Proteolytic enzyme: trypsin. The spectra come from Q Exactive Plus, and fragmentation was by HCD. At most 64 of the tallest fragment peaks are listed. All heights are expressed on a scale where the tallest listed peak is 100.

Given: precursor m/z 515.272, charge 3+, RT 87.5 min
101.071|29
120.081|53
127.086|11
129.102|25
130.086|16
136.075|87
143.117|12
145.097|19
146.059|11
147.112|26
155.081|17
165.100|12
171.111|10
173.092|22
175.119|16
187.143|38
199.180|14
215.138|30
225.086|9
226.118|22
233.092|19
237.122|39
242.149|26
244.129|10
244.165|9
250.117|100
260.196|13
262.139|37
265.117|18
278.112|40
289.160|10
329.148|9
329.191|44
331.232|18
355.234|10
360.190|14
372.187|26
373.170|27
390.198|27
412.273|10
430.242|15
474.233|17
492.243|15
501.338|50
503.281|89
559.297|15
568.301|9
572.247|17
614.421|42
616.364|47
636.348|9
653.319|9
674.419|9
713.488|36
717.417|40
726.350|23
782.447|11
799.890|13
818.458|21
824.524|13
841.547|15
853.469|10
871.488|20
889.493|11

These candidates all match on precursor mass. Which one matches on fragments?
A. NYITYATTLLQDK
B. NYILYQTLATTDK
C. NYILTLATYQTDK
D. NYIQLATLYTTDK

Select A (NYITYATTLLQDK). Matched b and y fragment ions: 10 for A, 3 for B, 3 for C and 3 for D.

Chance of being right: 99%
Peak annotations: y1 +K at 147.11 | y2 +D at 262.14 | y3 +Q at 390.20 | y4 +L at 503.28 | y5 +L at 616.36 | y6 +T at 717.42 | y7 +T at 818.46 | y8 +A at 889.49 | b2 +NY at 278.11 | b4 +IT at 492.24 | y1-H2O at 129.10 | y1-NH3 at 130.09 | y2-H2O at 244.13 | y3-H2O at 372.19 | y3-NH3 at 373.17 | y8-H2O at 871.49 | y10-H2O^2+ at 568.30 | b4-H2O at 474.23 | a2 at 250.12 | internal AT-CO at 145.10 | internal AT-H2O at 155.08 | internal AT at 173.09 | internal IT-CO at 187.14 | internal IT at 215.14 | internal TY-CO at 237.12 | internal LQ at 242.15 | internal TY at 265.12 | internal LLQ at 355.23 | imm Q at 101.07 | imm Y at 136.08